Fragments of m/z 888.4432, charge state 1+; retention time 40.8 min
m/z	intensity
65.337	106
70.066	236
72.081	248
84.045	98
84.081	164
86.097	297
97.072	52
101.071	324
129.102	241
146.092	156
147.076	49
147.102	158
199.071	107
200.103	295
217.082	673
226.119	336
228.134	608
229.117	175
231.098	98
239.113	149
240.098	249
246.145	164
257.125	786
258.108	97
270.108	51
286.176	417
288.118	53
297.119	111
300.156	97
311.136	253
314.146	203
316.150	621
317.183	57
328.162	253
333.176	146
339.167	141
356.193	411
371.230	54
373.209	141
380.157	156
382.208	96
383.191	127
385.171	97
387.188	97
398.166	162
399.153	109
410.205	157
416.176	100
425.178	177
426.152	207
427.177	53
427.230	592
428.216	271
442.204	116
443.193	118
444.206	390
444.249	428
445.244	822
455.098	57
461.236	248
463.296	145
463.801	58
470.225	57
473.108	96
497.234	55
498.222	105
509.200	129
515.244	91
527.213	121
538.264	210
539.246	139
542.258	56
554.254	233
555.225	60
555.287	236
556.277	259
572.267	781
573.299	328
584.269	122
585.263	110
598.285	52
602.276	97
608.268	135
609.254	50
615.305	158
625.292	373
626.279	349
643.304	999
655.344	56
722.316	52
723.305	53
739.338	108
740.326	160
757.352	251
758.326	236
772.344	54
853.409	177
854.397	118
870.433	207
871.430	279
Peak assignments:
y2 +NL 246.15
y3 +A 317.18
y4 +Q 445.24
y5 +Q 573.30
b2 +SE 217.08
b3 +V 316.15
b4 +Q 444.21
b5 +Q 572.27
b6 +A 643.30
b7 +N 757.35
y2-18 228.13
y4-18 427.23
y4-17 428.22
y5-17 556.28
y6-17 655.34
b4-17 427.18
b5-18 554.25
b6-18 625.29
b6-17 626.28
b7-18 739.34
b7-17 740.33
a6 615.31
parent-18 870.43
int. QAN 314.15
int. QQA 328.16
int. VQQ 356.19
int. QQAN 442.20
immonium V 72.08
immonium E-18 84.05
immonium L/I 86.10
immonium Q 101.07
Proposed peptides:
1) SEVQQANL | 99%
Elemental formula: C36H61N11O15; Mass error: +1.2 ppm; Protein match: Coatomer subunit beta' (COPB2, P35606); Location: 320-327; Observed mass: 887.436 Da

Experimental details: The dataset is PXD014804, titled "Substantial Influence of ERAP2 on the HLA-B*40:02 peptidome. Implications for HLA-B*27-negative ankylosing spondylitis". Sample species: Homo sapiens. Recorded for this sample: strain: HMy2.C1R transfected with HLA-B*40:02; material: B lymphoblastoid cells; extract: HLA class I-bound peptides (W6/32 immunoaffinity, acid elution). No enzymatic digestion preceded the measurement of these peptides. The mass spectrometer used was Q Exactive, with HCD as the fragmentation method.